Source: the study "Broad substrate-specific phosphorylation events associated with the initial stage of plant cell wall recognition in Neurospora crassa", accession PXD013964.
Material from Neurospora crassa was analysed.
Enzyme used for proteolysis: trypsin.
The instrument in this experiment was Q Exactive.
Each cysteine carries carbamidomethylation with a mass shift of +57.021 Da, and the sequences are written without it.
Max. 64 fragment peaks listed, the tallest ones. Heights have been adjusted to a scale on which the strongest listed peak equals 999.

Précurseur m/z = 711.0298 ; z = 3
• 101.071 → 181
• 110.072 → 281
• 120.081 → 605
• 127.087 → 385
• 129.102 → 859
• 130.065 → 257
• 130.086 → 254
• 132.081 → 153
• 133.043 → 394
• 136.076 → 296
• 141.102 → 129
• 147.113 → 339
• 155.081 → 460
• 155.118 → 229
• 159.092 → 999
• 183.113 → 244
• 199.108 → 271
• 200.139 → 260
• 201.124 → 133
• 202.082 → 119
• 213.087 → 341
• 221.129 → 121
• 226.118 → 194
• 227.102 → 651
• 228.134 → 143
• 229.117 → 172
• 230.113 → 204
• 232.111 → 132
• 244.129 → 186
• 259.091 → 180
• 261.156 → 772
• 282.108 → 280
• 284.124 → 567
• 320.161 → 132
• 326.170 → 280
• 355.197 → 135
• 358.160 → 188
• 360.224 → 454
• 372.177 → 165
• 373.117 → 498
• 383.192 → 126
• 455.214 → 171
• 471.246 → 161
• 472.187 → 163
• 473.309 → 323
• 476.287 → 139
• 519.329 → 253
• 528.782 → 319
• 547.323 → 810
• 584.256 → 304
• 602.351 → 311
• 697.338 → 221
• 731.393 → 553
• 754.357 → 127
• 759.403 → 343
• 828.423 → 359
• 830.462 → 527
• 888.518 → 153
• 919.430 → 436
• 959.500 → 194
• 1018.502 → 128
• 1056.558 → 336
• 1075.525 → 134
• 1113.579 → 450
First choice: KVTFAPDCVGPEVEEIVNK, 0.99
Mods: only the fixed ones | Error: +0.4 ppm | Share of listed intensity explained: 61% | Bond coverage: 14 of 18
Peak assignments: 120.08 (F immonium), 129.10 (y1-H2O), 130.09 (y1-NH3), 133.04 (C(cam) immonium), 147.11 (y1), 244.13 (y2-NH3), 261.16 (y2), 284.12 (int. APD), 320.16 (int. TFA), 326.17 (int. PEV), 358.16 (int. EVE), 360.22 (y3), 372.18 (int. EEI), 373.12 (int. PDC), 383.19 (int. VGPE), 455.21 (int. PEVE), 471.25 (y8-H2O^2), 472.19 (int. PDCV), 473.31 (y4), 476.29 (b4), 519.33 (a5), 528.78 (y9^2), 547.32 (b5), 584.26 (int. PEVEE), 602.35 (y5), 697.34 (int. PEVEEI), 731.39 (y6), 759.40 (b7), 830.46 (y7), 919.43 (b8), 959.50 (y8), 1018.50 (b9), 1056.56 (y9), 1075.53 (b10), 1113.58 (y10)